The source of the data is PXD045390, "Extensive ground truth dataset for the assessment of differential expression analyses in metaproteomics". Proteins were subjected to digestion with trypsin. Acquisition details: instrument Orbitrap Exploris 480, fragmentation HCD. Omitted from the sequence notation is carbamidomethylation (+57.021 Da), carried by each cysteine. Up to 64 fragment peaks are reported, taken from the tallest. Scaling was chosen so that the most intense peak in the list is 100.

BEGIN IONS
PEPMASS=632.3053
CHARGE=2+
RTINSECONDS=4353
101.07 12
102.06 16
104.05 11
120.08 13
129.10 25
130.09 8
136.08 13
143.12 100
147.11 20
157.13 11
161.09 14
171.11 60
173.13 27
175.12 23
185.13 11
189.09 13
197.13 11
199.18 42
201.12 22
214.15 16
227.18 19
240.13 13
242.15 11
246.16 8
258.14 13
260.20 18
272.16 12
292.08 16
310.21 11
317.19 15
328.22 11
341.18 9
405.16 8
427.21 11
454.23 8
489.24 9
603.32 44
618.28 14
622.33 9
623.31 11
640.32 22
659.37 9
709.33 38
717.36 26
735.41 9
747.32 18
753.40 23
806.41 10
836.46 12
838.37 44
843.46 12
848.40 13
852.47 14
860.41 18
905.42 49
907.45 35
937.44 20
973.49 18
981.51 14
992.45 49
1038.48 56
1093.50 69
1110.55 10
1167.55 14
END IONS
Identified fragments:
  143.12 a2
  1093.50 y10
  171.11 b2
  905.42 y8
  992.45 y9
  603.32 y5
  717.36 y6
  129.10 y1-H2O
  147.11 y1
  260.20 y2
  848.40 y7
  272.16 b3
  104.05 imm. M
  489.24 y4-NH3
  341.18 b4-H2O
  130.09 y1-NH3
Putative peptide: AVTSGMNPMDLK
Conf.: firm, 99%
Calculated monoisotopic mass: 1262.5999 Da; Share of listed intensity explained: 39%; Backbone bonds with an ion: 8 of 11; Observed mass: 1262.596 Da
Probably co-isolated: MCLLEGAEDAR, 2+, precursor 632.79. Ions: y1 175.12, y2 246.16, b2 292.08, b3 405.16, y6 618.28, y7 747.32, y8 860.41, y9 973.49